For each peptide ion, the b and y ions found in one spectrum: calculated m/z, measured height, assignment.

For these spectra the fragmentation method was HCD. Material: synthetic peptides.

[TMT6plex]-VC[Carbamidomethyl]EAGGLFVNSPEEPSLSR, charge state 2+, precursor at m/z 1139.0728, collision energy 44
175.119|40.0 [y1]
262.151|10.0 [y2]
329.239|56.0 [b1]
375.235|5.0 [y3]
462.267|5.0 [y4]
489.269|38.0 [b2]
559.320|100.0 [y5]
618.312|45.0 [b3]
688.362|21.0 [y6]
689.349|26.0 [b4]
746.370|28.0 [b5]
803.392|74.0 [b6]
914.458|20.0 [y8]
916.476|52.0 [b7]
1001.490|8.0 [y9]
1063.544|34.0 [b8]
1115.533|8.0 [y10]
1162.613|7.0 [b9]
1214.601|4.0 [y11]
1276.656|6.0 [b10]
1361.670|3.0 [y12]
1363.688|3.0 [b11]
1588.797|4.0 [y15]
1589.783|2.0 [b13]
1659.834|5.0 [y16]

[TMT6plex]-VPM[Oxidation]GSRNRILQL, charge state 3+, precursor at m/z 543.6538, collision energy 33
132.102|40.0 [y1]
260.160|20.0 [y2]
329.239|100.0 [b1]
528.817|20.0 [y9++]
650.861|40.0 [y11++]

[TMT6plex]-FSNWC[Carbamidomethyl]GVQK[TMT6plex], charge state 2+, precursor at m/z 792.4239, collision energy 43
376.276|91.0 [y1]
377.239|100.0 [b1]
464.271|60.0 [b2]
504.334|59.0 [y2]
578.314|84.0 [b3]
603.403|13.0 [y3]
660.424|32.0 [y4]
764.393|22.0 [b4]
820.455|22.0 [y5]
924.424|18.0 [b5]
981.445|25.0 [b6]
1006.534|7.0 [y6]
1080.513|9.0 [b7]
1120.577|3.0 [y7]
1207.609|4.0 [y8]
1208.572|4.0 [b8]

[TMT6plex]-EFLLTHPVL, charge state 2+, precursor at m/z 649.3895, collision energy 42
132.102|1.0 [y1]
231.170|18.0 [y2]
328.223|20.0 [y3]
359.213|35.0 [b1]
465.282|1.0 [y4]
485.782|5.0 [b6++]
506.281|63.0 [b2]
619.365|100.0 [b3]
732.449|86.0 [b4]
833.497|60.0 [b5]
970.556|4.0 [b6]